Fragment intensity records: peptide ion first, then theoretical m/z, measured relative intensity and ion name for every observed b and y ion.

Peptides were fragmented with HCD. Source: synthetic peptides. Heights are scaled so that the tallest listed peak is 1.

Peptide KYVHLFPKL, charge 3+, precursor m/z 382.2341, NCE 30
132.102: 0.52 y1; 260.197: 0.37 y2; 264.650: 0.13 b4^2;
292.166: 0.03 b2; 321.192: 0.15 b5^2; 357.250: 1.00 y3;
377.734: 0.32 y6^2; 391.234: 0.21 b3; 394.726: 0.08 b6^2;
427.268: 0.10 y7^2; 443.253: 0.06 b7^2; 504.318: 0.53 y4;
508.800: 0.24 y8^2; 528.293: 0.55 b4; 617.402: 0.11 y5;
641.377: 0.26 b5; 754.461: 0.16 y6; 788.445: 0.23 b6

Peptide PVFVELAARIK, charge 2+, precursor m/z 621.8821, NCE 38
147.113: 0.05 y1; 197.128: 1.00 b2; 260.197: 0.03 y2;
344.197: 0.47 b3; 416.298: 0.04 y3; 443.265: 0.06 b4;
450.287: 0.01 y8^2; 487.335: 0.10 y4; 492.287: 0.02 b9^2;
523.821: 0.03 y9^2; 558.372: 0.25 y5; 572.308: 0.04 b5;
671.456: 0.33 y6; 800.499: 0.45 y7; 899.567: 0.33 y8;
1046.636: 0.62 y9; 1145.704: 0.10 y10

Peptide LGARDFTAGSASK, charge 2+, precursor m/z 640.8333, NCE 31
147.113: 0.50 y1; 171.113: 0.09 b2; 234.145: 1.00 y2;
242.150: 0.02 b3; 305.182: 0.30 y3; 392.214: 0.16 y4;
398.251: 0.09 b4; 416.719: 0.02 b8^2; 445.230: 0.08 b9^2;
449.235: 0.20 y5; 488.746: 0.14 b10^2; 513.278: 0.15 b5;
520.273: 0.14 y6; 524.265: 0.03 b11^2; 555.781: 0.02 y11^2;
567.781: 0.05 b12^2; 584.291: 0.09 y12^2; 621.320: 0.12 y7;
660.346: 0.06 b6; 761.394: 0.16 b7; 768.389: 0.15 y8;
832.431: 0.25 b8; 883.416: 0.11 y9; 889.453: 0.35 b9;
976.485: 0.40 b10; 1047.522: 0.76 b11; 1134.554: 0.53 b12;
1167.575: 0.02 y12

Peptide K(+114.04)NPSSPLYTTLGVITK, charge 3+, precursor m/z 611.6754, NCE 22
147.113: 0.06 y1; 248.160: 0.13 y2; 314.656: 0.02 b5^2;
357.188: 0.21 b2; 361.245: 0.11 y3; 363.182: 0.25 b6^2;
366.237: 0.07 y7^2; 416.761: 0.15 y8^2; 419.725: 0.14 b7^2;
460.313: 0.11 y4; 498.292: 0.27 y9^2; 501.256: 0.27 b8^2;
517.334: 1.00 y5; 541.273: 0.06 b4; 551.780: 0.23 b9^2;
602.304: 0.10 b10^2; 603.361: 0.24 y11^2; 628.305: 0.34 b5;
630.419: 0.59 y6; 646.877: 0.03 y12^2; 658.846: 0.10 b11^2;
687.357: 0.10 b12^2; 725.358: 0.06 b6; 731.466: 0.63 y7;
736.891: 0.06 b13^2; 738.919: 0.15 y14^2; 793.433: 0.02 b14^2;
795.940: 0.02 y15^2; 832.514: 0.92 y8; 838.442: 0.95 b7;
843.957: 0.02 b15^2; 995.577: 0.55 y9; 1001.505: 0.27 b8;
1102.553: 0.05 b9; 1108.661: 0.03 y10

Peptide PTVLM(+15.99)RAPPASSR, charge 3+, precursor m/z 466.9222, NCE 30
175.119: 0.05 y1; 199.108: 0.17 b2; 298.176: 0.04 b3;
307.666: 0.07 y6^2; 349.183: 0.02 y3; 357.702: 0.06 b6^2;
393.221: 0.13 b7^2; 420.220: 0.04 y4; 421.236: 0.02 y8^2;
441.747: 0.02 b8^2; 494.753: 0.10 y9^2; 517.273: 0.21 y5;
551.295: 0.30 y10^2; 600.830: 0.63 y11^2; 614.326: 0.21 y6;
651.353: 1.00 y12^2; 685.363: 0.06 y7; 785.434: 0.04 b7

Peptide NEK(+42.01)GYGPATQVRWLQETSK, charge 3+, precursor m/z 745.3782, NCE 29
147.113: 0.20 y1; 234.145: 0.23 y2; 244.093: 0.28 b2;
335.193: 0.25 y3; 414.198: 0.56 b3; 464.235: 0.08 y4;
471.220: 0.08 b4; 592.294: 0.06 y5; 688.370: 0.05 y11^2;
772.415: 0.36 y13^2; 800.926: 0.73 y14^2; 882.457: 0.29 y15^2;
910.968: 1.00 y16^2; 996.021: 0.33 y17^2

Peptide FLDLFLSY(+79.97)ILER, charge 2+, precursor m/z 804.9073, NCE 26
175.119: 0.13 y1; 261.160: 0.26 b2; 304.162: 0.14 y2;
376.187: 0.81 b3; 417.246: 0.10 y3; 489.271: 0.26 b4;
530.330: 0.09 y4; 560.776: 0.06 y8^2; 636.339: 0.25 b5;
749.423: 0.08 b6; 773.359: 0.21 y5; 860.391: 0.75 y6;
973.475: 1.00 y7; 1120.544: 0.83 y8; 1233.628: 0.18 y9;
1348.655: 0.35 y10

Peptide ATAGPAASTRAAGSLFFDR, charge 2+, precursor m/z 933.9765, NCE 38
173.092: 0.12 b2; 175.119: 1.00 y1; 290.146: 0.06 y2;
301.151: 0.08 b4; 437.214: 0.09 y3; 469.241: 0.05 b6;
540.278: 0.02 b7; 570.301: 0.04 y10^2; 584.283: 0.08 y4;
620.825: 0.04 y11^2; 664.341: 0.02 y12^2; 697.367: 0.05 y5;
699.860: 0.02 y13^2; 783.905: 0.02 y15^2; 784.399: 0.10 y6;
812.416: 0.07 y16^2; 841.420: 0.13 y7; 847.934: 0.06 y17^2;
884.458: 0.05 b10; 912.457: 0.32 y8; 983.495: 0.23 y9;
1026.533: 0.02 b12; 1170.586: 0.05 b14; 1283.670: 0.06 b15;
1430.739: 0.05 b16; 1692.834: 0.11 b18

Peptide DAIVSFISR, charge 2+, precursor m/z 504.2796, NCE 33
175.119: 0.07 y1; 187.071: 0.25 b2; 262.151: 0.05 y2;
300.155: 0.28 b3; 375.235: 0.06 y3; 399.224: 0.02 b4;
522.303: 0.16 y4; 609.336: 0.95 y5; 708.404: 1.00 y6;
821.488: 0.13 y7

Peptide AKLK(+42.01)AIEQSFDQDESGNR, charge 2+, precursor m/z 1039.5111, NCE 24
483.329: 0.54 b4; 554.366: 0.44 b5; 562.258: 0.36 y5;
667.450: 0.77 b6; 796.493: 0.20 b7; 805.344: 0.62 y7;
883.403: 0.20 y15^2; 920.370: 0.20 y8; 924.551: 0.40 b8;
939.945: 0.57 y16^2; 1067.439: 0.22 y9; 1154.471: 0.72 y10;
1273.679: 0.18 b11; 1282.529: 0.50 y11; 1411.572: 1.00 y12;
1516.764: 0.20 b13; 1524.656: 0.67 y13; 1595.693: 0.44 y14

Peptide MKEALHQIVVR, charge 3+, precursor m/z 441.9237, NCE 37
175.119: 0.58 y1; 187.132: 0.01 y3^2; 260.143: 0.06 b2;
274.187: 0.20 y2; 355.686: 0.02 b6^2; 373.256: 0.45 y3;
376.232: 0.67 y6^2; 389.185: 0.04 b3; 432.774: 0.09 y7^2;
468.293: 0.09 y8^2; 486.340: 0.69 y4; 532.814: 0.10 y9^2;
573.307: 0.02 b5; 596.862: 0.10 y10^2; 614.398: 1.00 y5;
710.365: 0.04 b6; 751.457: 0.49 y6; 864.541: 0.12 y7;
935.578: 0.14 y8; 1064.621: 0.08 y9